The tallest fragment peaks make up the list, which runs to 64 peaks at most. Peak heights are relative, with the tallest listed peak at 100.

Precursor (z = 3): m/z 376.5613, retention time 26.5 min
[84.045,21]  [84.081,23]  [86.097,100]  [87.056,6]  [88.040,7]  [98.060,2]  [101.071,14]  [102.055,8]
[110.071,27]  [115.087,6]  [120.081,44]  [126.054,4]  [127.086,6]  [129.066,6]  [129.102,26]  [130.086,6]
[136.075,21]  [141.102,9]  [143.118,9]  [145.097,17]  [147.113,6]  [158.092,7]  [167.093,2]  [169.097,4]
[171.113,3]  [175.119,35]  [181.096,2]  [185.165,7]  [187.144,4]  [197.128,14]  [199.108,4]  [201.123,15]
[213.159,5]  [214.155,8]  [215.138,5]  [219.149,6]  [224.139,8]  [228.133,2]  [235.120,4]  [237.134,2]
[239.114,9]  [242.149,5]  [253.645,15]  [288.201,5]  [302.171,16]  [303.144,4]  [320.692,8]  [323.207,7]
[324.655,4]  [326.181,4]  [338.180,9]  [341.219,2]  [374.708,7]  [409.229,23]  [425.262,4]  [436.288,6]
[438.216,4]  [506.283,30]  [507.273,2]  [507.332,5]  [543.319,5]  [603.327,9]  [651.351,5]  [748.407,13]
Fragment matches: 175.119 -> y1; 409.229 -> y3; 506.283 -> y4; 253.645 -> y4^2; 302.171 -> y5^2; 242.149 -> b2; 341.219 -> b3; 158.092 -> y1-NH3; 224.139 -> b2-H2O; 323.207 -> b3-H2O; 436.288 -> b4-H2O; 507.332 -> b5-H2O; 101.071 -> a1; 214.155 -> a2; 141.102 -> int. AP-CO; 169.097 -> int. AP; 185.165 -> int. LV-CO; 213.159 -> int. LV; 235.120 -> int. PH; 84.045 -> imm Q-NH3; 86.097 -> imm L/I; 110.071 -> imm H
Suggested sequence: QLVLAPPPHR - 99%
Modifications: none | Elemental formula: C52H86N16O12 | Calculated mass: 1126.6611 Da | Intensity explained: 51% | Bond coverage: 6 of 9 | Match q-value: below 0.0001

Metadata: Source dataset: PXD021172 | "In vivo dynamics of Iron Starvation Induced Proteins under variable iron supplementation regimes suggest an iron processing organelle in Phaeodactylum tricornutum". The sample was taken from Phaeodactylum tricornutum. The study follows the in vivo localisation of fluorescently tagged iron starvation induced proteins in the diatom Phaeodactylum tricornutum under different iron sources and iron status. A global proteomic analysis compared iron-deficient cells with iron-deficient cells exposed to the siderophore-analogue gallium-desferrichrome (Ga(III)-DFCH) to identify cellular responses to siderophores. Experimental condition: material: cells. Peptides were produced with trypsin as the protease. MS instrument: Q Exactive Plus.